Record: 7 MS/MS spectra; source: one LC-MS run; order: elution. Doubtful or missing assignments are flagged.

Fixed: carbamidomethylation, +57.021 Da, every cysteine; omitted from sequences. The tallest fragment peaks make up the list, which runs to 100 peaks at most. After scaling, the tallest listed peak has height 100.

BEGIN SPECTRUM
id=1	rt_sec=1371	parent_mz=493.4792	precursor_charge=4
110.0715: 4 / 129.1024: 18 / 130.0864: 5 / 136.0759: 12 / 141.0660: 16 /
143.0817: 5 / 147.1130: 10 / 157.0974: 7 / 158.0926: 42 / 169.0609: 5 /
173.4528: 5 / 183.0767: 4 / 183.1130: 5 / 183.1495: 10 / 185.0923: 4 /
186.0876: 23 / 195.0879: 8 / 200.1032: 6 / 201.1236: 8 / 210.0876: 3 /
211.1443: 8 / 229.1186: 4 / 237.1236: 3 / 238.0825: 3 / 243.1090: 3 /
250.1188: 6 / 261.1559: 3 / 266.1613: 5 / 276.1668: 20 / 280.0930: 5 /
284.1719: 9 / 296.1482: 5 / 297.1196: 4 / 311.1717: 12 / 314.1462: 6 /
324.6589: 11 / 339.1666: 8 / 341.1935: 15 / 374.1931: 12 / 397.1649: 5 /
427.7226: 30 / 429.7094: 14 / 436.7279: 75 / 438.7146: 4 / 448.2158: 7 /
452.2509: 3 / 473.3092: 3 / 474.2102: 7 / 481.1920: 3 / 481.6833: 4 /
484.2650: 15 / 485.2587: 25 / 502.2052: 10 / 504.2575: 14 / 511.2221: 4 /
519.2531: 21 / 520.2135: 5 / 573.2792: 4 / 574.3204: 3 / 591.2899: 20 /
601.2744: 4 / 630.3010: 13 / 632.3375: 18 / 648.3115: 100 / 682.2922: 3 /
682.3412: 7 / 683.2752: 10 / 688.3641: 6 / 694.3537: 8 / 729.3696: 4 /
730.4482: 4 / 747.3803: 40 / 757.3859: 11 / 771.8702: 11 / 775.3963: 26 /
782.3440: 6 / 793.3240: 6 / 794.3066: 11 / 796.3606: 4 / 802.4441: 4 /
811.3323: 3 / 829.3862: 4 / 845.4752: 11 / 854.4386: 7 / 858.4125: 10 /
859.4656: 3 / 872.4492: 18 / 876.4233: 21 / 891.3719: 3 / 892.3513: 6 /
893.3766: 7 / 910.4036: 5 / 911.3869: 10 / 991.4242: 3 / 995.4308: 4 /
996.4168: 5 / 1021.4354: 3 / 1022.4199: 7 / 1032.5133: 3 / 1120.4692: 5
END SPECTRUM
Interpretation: NAQN[+0.9840]GTHGSAGVEVGSYGHK
Probability correct: 90%
Lower-ranked matches: none found
Mods: deamidation on N4
Residues the ladder does not order: N1-A2, G5-A10
Peak labels:
110.0715,immonium H
129.1024,y1-18
130.0864,y1-17
136.0759,immonium Y
147.1130,y1
157.0974,int. GV
158.0926,a2
169.0609,b2-17
186.0876,b2
195.0879,int. HG
200.1032,int. AQ
201.1236,int. VE-28
229.1186,int. VE
266.1613,y2-18
284.1719,y2
296.1482,y5^2+
297.1196,b3-17
314.1462,b3
324.6589,y6^2+
341.1935,y3
374.1931,y7^2+
429.7094,y8-18^2+
438.7146,y8^2+
504.2575,y4
573.2792,y5-18
591.2899,y5
630.3010,y6-18
648.3115,y6
682.2922,b15-17^2+
729.3696,y7-18
747.3803,y7
771.8702,y16^2+
829.3862,y17^2+
858.4125,y8-18
876.4233,y8
996.4168,b11
1032.5133,y10

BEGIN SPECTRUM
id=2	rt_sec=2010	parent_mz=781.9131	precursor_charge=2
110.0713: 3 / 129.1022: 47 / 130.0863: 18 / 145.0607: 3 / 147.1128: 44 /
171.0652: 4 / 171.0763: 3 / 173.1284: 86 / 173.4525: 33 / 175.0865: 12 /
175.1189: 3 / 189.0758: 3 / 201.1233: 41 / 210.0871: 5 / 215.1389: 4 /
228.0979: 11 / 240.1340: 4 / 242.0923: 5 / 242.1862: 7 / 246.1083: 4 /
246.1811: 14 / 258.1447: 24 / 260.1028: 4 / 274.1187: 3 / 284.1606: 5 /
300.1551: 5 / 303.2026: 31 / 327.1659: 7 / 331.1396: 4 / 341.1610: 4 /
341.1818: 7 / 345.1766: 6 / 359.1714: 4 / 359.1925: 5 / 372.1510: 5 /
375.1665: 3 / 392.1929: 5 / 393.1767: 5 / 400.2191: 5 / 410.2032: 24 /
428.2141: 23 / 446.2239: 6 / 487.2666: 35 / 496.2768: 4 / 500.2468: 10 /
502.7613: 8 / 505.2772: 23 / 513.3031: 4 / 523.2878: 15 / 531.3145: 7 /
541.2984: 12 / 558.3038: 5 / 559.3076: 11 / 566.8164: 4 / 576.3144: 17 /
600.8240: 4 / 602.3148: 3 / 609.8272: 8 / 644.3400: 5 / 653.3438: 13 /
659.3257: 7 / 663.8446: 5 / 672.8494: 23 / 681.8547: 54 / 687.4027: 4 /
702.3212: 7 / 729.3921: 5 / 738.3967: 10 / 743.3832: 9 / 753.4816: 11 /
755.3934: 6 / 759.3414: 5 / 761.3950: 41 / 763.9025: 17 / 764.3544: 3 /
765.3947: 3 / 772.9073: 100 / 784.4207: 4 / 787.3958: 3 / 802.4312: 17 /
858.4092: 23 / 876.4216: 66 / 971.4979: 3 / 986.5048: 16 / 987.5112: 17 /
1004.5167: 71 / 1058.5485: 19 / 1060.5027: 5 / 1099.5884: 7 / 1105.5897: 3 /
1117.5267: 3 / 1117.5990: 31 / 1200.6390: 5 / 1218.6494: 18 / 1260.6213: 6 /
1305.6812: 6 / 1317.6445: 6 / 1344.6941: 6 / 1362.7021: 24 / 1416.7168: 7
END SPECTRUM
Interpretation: SLGSTLKDGQAW[+15.9949]GVK
Probability correct: 90%
Lower-ranked matches: none found
Mods: oxidation on W12
Residues the ladder does not order: G9-Q10
Peak labels:
129.1022,y1-18
130.0863,y1-17
145.0607,int. GS
147.1128,y1
173.1284,a2
201.1233,b2
215.1389,int. TL
228.0979,int. GST-18
240.1340,b3-18
242.1862,int. LK
246.1083,int. GST
246.1811,y2
258.1447,b3
260.1028,int. W[+15.9949]G
274.1187,int. AW[+15.9949]
303.2026,y3
327.1659,b4-18
331.1396,int. AW[+15.9949]G
345.1766,b4
359.1714,int. W[+15.9949]GV
359.1925,int. LGST
372.1510,int. DGQA
428.2141,b5-18
446.2239,b5
487.2666,y4-18
502.7613,y9^2+
505.2772,y4
531.3145,a6
541.2984,b6-18
559.3076,b6
576.3144,y5
600.8240,y11-18^2+
609.8272,y11^2+
644.3400,y12-18^2+
653.3438,y12^2+
659.3257,b13^2+
672.8494,y13-18^2+
681.8547,y13^2+
687.4027,b7
729.3921,y14-18^2+
738.3967,y14^2+
761.3950,y7
772.9073,p-18^2+
784.4207,b8-18
802.4312,b8
858.4092,y8-18
876.4216,y8
986.5048,y9-18
987.5112,b10
1004.5167,y9
1058.5485,b11
1099.5884,y10-18
1117.5990,y10
1200.6390,y11-18
1218.6494,y11
1260.6213,b12
1305.6812,y12
1317.6445,b13
1344.6941,y13-18
1362.7021,y13
1416.7168,b14

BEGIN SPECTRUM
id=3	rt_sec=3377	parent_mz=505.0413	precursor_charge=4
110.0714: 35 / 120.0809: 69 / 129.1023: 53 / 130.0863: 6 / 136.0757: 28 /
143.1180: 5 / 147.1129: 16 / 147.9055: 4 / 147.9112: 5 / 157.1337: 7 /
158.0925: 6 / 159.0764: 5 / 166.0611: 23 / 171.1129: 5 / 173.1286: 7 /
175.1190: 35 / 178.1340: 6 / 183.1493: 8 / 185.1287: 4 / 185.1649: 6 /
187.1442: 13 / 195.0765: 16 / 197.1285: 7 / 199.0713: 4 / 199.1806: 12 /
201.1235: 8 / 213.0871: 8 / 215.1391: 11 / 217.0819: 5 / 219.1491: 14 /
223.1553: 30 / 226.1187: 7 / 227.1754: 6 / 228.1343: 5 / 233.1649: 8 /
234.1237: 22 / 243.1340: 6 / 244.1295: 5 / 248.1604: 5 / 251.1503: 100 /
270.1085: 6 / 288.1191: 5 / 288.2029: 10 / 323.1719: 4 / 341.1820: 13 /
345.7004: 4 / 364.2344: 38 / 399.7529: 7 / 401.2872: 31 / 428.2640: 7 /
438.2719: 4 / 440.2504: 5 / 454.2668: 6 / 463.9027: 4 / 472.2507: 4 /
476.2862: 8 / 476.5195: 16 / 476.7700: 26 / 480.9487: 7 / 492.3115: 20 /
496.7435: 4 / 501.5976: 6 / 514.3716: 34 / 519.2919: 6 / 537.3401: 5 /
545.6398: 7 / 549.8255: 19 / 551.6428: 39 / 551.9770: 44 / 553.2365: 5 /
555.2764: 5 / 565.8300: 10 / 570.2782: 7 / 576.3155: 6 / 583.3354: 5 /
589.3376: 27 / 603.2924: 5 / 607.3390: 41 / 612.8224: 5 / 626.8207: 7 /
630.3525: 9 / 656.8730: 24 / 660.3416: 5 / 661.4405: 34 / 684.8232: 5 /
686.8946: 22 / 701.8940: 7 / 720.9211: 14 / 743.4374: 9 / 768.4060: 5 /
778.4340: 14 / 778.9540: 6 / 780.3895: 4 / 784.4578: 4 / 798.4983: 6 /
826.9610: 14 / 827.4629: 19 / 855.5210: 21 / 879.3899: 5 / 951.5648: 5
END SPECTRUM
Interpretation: LHLPDKVDDKGHFIILR picked at isotope +1
Probability correct: 99%
Lower-ranked matches: none found
Mods: none
Residues the ladder does not order: none
Peak labels:
110.0714,immonium H
120.0809,immonium F
158.0925,y1-17
175.1190,y1
199.1806,int. II-28
213.0871,int. PD
223.1553,a2
227.1754,int. II
244.1295,int. DK
251.1503,b2
288.2029,y2
341.1820,int. PDK
364.2344,b3
399.7529,y6^2+
401.2872,y3
428.2640,y7^2+
440.2504,int. PDKV
454.2668,int. LPDK
476.5195,y16^4+
476.7700,y16^4+ 13C
480.9487,y12^3+
492.3115,y8^2+
501.5976,b13^3+
514.3716,y4
519.2919,y13^3+
549.8255,y9^2+
551.6428,y14^3+
551.9770,y14^3+ 13C
555.2764,int. PDKVD
576.3155,b5
589.3376,y15^3+
607.3390,y10^2+
656.8730,y11^2+
661.4405,y5
720.9211,y12^2+
778.4340,y13^2+
798.4983,y6
826.9610,y14^2+
827.4629,y14^2+ 13C
855.5210,y7

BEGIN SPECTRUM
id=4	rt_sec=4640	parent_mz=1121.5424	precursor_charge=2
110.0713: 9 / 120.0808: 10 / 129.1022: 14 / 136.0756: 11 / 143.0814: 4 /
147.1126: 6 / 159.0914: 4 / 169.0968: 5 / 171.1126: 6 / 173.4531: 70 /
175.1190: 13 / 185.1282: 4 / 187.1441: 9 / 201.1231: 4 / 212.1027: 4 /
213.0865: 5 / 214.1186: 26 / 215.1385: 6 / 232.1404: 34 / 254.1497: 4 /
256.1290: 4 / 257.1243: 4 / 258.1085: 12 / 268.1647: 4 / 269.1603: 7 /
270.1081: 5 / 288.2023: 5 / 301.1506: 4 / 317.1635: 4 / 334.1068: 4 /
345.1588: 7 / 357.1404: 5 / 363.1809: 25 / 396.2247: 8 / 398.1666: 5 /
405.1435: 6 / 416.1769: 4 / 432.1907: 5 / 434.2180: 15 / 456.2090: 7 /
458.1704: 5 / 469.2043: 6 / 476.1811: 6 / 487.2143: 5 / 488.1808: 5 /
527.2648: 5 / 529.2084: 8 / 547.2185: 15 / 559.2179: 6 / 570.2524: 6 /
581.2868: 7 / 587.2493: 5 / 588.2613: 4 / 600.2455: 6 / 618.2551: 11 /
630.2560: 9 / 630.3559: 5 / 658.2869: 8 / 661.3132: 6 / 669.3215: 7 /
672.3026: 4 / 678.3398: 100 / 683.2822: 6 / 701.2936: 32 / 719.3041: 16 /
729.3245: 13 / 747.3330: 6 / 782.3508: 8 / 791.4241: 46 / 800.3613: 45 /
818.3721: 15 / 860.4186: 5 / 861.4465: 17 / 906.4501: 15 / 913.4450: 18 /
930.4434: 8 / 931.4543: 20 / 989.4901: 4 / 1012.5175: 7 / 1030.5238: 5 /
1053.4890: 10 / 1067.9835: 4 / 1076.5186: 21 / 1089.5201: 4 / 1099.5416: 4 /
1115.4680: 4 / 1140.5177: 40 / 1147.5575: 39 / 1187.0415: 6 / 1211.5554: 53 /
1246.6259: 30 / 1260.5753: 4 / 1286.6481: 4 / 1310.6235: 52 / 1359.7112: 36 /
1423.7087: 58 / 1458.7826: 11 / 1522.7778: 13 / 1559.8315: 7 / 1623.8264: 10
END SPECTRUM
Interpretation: AAAMSDATVIVASM[+15.9949]DLPFAMGR picked at isotope +1
Probability correct: 99%
Lower-ranked matches: none found
Mods: oxidation on M14
Residues the ladder does not order: none
Peak labels:
120.0808,immonium F
143.0814,b2
171.1126,int. VA
175.1190,y1
201.1231,int. TV
214.1186,b3
232.1404,y2
317.1635,a4
334.1068,int. MSD
345.1588,b4
363.1809,y3
405.1435,int. AMSD
432.1907,b5
434.2180,y4
529.2084,b6-18
547.2185,b6
581.2868,y5
600.2455,b7-18
618.2551,b7
661.3132,y6-17
678.3398,y6
701.2936,b8-18
719.3041,b8
791.4241,y7
800.3613,b9-18
818.3721,b9
906.4501,y8
913.4450,b10-18
931.4543,b10
989.4901,y9-64
1012.5175,b11-18
1030.5238,b11
1053.4890,y9
1076.5186,y21-18^2+
1140.5177,y10
1147.5575,y11-64
1211.5554,y11
1246.6259,y12-64
1310.6235,y12
1359.7112,y13-64
1423.7087,y13
1458.7826,y14-64
1522.7778,y14
1559.8315,y15-64
1623.8264,y15

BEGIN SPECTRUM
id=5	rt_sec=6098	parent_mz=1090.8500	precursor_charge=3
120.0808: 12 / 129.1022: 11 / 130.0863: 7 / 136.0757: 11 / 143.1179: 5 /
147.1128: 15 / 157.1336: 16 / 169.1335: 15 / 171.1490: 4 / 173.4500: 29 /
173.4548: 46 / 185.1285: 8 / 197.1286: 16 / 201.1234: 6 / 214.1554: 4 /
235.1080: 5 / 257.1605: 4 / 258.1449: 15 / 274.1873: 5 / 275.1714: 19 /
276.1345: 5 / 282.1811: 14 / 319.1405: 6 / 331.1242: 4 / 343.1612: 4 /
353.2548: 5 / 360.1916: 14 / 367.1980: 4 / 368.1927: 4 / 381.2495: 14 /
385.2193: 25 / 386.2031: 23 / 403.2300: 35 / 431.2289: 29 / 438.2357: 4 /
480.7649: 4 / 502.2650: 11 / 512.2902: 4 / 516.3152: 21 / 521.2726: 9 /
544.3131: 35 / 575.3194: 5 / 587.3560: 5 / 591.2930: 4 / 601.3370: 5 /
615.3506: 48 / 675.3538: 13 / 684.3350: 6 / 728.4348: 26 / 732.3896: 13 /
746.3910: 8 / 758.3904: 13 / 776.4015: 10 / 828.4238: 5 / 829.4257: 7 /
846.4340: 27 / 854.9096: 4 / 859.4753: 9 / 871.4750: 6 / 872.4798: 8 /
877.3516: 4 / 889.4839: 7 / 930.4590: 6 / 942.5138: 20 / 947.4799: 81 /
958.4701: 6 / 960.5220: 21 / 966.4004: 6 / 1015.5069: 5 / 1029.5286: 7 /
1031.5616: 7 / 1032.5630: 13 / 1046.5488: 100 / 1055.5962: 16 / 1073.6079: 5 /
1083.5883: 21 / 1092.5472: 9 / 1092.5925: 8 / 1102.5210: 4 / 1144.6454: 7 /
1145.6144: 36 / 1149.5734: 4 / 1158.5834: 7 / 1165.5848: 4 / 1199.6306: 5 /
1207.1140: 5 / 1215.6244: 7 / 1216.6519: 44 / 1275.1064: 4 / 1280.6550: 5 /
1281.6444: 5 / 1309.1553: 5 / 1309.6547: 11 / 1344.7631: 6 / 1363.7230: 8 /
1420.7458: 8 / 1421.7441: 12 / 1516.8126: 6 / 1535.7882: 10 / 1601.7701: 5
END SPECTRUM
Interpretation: TSGDYMGMLSTVINSIAMQEALEHVGMEVR picked at isotope +1
Probability correct: 50%
Lower-ranked matches: none found
Peak labels:
136.0757,immonium Y
257.1605,y2-17
274.1873,y2
385.2193,y3-18
386.2031,y3-17
403.2300,y3
591.2930,y5

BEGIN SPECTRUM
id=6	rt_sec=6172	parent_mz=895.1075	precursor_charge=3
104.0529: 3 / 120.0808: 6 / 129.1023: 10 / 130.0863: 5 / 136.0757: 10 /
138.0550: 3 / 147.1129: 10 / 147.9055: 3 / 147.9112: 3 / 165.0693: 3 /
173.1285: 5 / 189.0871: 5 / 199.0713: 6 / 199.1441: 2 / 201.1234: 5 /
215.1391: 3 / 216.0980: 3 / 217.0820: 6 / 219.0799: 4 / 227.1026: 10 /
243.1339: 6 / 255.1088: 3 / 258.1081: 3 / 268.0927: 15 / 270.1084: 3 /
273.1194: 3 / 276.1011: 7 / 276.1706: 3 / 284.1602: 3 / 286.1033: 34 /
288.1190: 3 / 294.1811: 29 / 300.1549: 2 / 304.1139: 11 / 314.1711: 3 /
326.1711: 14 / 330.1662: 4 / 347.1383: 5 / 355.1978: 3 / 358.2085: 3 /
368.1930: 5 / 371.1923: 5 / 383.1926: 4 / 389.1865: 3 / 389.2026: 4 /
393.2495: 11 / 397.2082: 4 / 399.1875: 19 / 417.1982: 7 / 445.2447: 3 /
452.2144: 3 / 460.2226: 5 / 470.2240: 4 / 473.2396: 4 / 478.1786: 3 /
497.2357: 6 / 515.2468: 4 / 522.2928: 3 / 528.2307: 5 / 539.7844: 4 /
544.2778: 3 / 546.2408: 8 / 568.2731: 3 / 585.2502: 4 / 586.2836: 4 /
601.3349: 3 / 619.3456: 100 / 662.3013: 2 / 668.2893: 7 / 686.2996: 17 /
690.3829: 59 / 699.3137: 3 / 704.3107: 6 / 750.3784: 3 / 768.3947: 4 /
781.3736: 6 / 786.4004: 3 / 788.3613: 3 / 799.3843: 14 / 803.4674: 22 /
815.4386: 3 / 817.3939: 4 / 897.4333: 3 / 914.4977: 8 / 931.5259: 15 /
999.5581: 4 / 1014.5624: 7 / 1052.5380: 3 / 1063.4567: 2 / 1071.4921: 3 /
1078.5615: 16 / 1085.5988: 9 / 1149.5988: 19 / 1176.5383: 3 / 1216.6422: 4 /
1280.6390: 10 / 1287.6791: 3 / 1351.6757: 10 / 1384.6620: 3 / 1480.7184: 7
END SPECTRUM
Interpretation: DTSIEGTIGGGTLEAMAM[+15.9949]QLAPEVFK picked at isotope +1
Probability correct: 99%
Lower-ranked matches: none found
Mods: oxidation on M18
Residues the ladder does not order: D1-T2, G6-T7, G9-L13
Peak labels:
104.0529,immonium M
120.0808,immonium F
129.1023,y1-18
130.0863,y1-17
147.1129,y1
173.1285,int. SI-28
189.0871,a2
199.0713,b2-18
201.1234,int. SI
215.1391,int. TI
216.0980,int. GGT
217.0820,b2
219.0799,int. AM[+15.9949]
227.1026,int. PE
243.1339,int. IE
270.1084,int. EGT-18
273.1194,int. GGGT
276.1011,int. M[+15.9949]Q
276.1706,y2-18
286.1033,b3-18
288.1190,int. EGT
294.1811,y2
300.1549,int. IEG
304.1139,b3
314.1711,int. LEA
326.1711,int. PEV
330.1662,int. SIE
347.1383,int. AM[+15.9949]Q
389.1865,int. M[+15.9949]QL
389.2026,a4
393.2495,y3
397.2082,int. APEV
399.1875,b4-18
417.1982,b4
460.2226,int. AM[+15.9949]QL
473.2396,int. PEVF
478.1786,int. MAM[+15.9949]Q
522.2928,y4
528.2307,b5-18
539.7844,y9^2+
546.2408,b5
585.2502,b6-18
601.3349,y5-18
619.3456,y5
686.2996,b7-18
690.3829,y6
704.3107,b7
799.3843,b8-18
803.4674,y7
817.3939,b8
914.4977,y8-17
931.5259,y8
1014.5624,y9-64
1071.4921,b12-18
1078.5615,y9
1085.5988,y10-64
1149.5988,y10
1216.6422,y11-64
1280.6390,y11
1287.6791,y12-64
1351.6757,y12
1384.6620,b15-18
1480.7184,y13

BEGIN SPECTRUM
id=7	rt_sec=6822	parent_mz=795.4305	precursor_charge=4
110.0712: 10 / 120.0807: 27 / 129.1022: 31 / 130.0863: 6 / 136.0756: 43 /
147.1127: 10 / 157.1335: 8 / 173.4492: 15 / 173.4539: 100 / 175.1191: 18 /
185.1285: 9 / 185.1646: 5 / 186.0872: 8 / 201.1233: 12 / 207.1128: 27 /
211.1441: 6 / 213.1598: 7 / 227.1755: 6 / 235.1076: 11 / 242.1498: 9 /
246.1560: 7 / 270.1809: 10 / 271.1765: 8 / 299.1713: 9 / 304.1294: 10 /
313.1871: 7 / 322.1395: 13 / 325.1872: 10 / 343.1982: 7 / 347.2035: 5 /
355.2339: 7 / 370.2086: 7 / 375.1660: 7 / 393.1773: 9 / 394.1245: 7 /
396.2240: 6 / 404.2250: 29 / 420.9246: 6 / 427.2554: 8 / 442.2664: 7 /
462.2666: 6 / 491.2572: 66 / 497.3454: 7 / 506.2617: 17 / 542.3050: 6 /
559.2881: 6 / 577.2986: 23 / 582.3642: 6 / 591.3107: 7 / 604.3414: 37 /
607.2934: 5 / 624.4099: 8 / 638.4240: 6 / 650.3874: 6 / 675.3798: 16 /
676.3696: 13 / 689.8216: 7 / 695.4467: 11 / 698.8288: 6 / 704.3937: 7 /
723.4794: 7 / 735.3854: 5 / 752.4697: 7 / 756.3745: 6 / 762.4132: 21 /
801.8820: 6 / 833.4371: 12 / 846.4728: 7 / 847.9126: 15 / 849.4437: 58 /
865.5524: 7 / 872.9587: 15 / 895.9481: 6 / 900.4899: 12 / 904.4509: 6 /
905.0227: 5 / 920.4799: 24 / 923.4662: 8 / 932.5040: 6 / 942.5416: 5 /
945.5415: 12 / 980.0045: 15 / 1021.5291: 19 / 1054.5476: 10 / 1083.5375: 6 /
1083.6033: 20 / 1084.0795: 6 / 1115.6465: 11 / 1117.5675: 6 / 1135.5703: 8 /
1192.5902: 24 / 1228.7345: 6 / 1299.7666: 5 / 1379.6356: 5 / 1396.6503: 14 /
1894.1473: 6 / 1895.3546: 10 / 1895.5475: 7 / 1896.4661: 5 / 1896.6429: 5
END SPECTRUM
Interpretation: AYSALAVGIVLGLAALGGAIGM[+15.9949]GNTASSAISGTAR picked at isotope +1
Probability correct: 99%
Lower-ranked matches: none found
Mods: oxidation on M22
Residues the ladder does not order: A1-Y2, G8-I9, L11-G12, G17-I20, G21-M22
Peak labels:
136.0756,immonium Y
157.1335,int. AL-28
175.1191,y1
185.1285,int. AL
185.1646,int. IV-28
186.0872,int. GGA
201.1233,int. IS
207.1128,a2
213.1598,int. IV
235.1076,b2
242.1498,int. GLA
246.1560,y2
270.1809,int. VGI
299.1713,int. ALGG
304.1294,b3-18
313.1871,int. GLAA
322.1395,b3
343.1982,int. SALA
347.2035,y3
355.2339,int. ALAV
375.1660,b4-18
393.1773,b4
404.2250,y4
491.2572,y5
506.2617,b5
559.2881,b6-18
577.2986,b6
604.3414,y6
675.3798,y7
676.3696,b7
689.8216,y15-18^2+
698.8288,y15^2+
762.4132,y8
846.4728,b9
847.9126,y19^2+
849.4437,y9
895.9481,y20-17^2+
904.4509,y20^2+
920.4799,y10
945.5415,b10
1021.5291,y11
1115.6465,b12
1117.5675,y12-18
1135.5703,y12
1192.5902,y13
1228.7345,b13
1299.7666,b14
1379.6356,y15-17
1396.6503,y15

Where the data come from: Species listed for the study: Sulfurospirillum multivorans and Sulfurospirillum cavolei NBRC 109482. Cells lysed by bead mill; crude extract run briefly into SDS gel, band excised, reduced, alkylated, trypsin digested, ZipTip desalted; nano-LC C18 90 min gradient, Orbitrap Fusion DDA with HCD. Recorded for this sample: material: cells; extract: crude extract, short SDS gel cleanup. The protease here was trypsin. The fragmentation method was HCD, and the measurements were made on Orbitrap Fusion.